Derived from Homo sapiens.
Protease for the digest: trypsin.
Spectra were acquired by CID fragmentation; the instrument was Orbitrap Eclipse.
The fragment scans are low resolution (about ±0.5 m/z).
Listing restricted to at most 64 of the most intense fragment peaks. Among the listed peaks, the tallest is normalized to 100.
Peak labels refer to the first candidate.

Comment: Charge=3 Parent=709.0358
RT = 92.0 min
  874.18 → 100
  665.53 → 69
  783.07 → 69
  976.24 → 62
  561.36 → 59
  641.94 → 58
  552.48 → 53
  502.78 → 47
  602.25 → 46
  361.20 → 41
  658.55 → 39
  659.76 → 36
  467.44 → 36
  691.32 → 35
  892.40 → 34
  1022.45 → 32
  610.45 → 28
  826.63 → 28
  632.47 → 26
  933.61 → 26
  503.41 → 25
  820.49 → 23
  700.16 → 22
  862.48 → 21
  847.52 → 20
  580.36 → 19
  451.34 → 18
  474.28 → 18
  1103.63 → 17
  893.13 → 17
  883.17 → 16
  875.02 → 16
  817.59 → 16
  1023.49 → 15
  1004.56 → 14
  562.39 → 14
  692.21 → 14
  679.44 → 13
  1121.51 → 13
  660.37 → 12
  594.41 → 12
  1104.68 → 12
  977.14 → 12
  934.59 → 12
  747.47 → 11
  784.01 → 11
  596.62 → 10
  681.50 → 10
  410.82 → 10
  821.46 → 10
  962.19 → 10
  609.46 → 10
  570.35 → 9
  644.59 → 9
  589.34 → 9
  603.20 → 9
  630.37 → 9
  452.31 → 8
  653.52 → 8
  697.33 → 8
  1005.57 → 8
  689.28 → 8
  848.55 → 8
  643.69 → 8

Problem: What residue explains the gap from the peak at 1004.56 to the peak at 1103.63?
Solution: Taking the difference yields 99.07, in agreement with valine (V), residue mass 99.07.

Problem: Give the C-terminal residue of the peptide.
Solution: Arginine (R).

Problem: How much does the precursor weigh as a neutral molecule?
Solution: Result 2124.086 Da; calc: (m/z − 1.00728) × 3.

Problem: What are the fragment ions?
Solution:
- 361.20: y2
- 474.28: y3
- 552.48: b8^2
- 561.36: y4
- 562.39: y4+i
- 594.41: b3
- 632.47: y5 or b9^2
- 653.52: y11^2
- 679.44: a4
- 747.47: y6 or b11^2
- 783.07: b12^2
- 817.59: b13-H2O^2
- 820.49: b5
- 821.46: b5+i
- 826.63: b13^2
- 862.48: y7
- 874.18: b14-H2O^2
- 883.17: b14^2
- 933.61: b6
- 934.59: b6+i
- 976.24: b15^2
- 1004.56: b7
- 1005.57: b7+i
- 1022.45: y8
- 1023.49: y8+i
- 1103.63: b8
- 1104.68: b8+i
- 1121.51: y9

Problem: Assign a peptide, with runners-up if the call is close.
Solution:
1) [TMTpro]-DSSILIAVC[Carbamidomethyl]DDASIWR [0.99]

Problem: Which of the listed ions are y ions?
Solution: y2, y3, y4, y7, y8, y9 and y11.

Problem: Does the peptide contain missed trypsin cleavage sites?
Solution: No site was missed.

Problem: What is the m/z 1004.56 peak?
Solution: At m/z 1004.56 the ion is b7, which denotes the first 7 residues (DSSILIA), charge 1+.